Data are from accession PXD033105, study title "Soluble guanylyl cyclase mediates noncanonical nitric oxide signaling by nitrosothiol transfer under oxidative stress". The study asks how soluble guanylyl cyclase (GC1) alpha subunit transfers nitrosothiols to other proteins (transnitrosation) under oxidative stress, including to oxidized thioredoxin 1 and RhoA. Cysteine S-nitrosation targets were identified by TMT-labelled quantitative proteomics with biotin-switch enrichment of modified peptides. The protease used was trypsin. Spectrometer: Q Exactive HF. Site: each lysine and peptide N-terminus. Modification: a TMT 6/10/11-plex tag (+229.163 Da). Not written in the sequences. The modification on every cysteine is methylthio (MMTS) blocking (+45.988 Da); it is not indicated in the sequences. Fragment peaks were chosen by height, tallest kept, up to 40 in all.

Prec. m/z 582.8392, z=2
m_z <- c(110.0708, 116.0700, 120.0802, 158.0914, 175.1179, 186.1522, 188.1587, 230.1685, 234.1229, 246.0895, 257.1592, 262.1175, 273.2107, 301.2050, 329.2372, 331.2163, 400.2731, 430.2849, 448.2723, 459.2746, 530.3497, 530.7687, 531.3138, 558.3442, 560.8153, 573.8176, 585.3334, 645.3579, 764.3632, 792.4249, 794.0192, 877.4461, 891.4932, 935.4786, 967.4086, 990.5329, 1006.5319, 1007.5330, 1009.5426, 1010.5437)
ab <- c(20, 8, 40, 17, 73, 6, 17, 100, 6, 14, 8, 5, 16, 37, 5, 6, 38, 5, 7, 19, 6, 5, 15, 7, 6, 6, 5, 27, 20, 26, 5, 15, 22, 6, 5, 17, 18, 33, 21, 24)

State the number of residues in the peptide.
Number of residues: 8.

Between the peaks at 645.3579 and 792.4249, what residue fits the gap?
Gap 147.0670: phenylalanine (F), residue mass 147.0684.

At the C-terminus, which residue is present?
Arginine (R).

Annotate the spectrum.
175.1179 is y(1) +R, 301.2050 is b(1) +A, 400.2731 is b(2) +V, 531.3138 is b(3) +M, 645.3579 is b(4) +N, 792.4249 is b(5) +F, 891.4932 is b(6) +V, 158.0914 is y(1)-NH3, 257.1592 is y(2)-NH3, 273.2107 is a(1), 234.1229 is internal NF-CO, 246.0895 is internal MN, 262.1175 is internal NF, 120.0802 is imm. F, 230.1685 is whole tag

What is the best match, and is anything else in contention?
  AVMNFVVR (0.99)

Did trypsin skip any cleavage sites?
No missed sites.

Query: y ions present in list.
y1.

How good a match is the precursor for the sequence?
The mass error is -4.2 ppm, as the calculated m/z is 582.8417.

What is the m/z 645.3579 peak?
Peak m/z 645.3579 -> b(4): the first 4 residues (AVMN), charge 1+.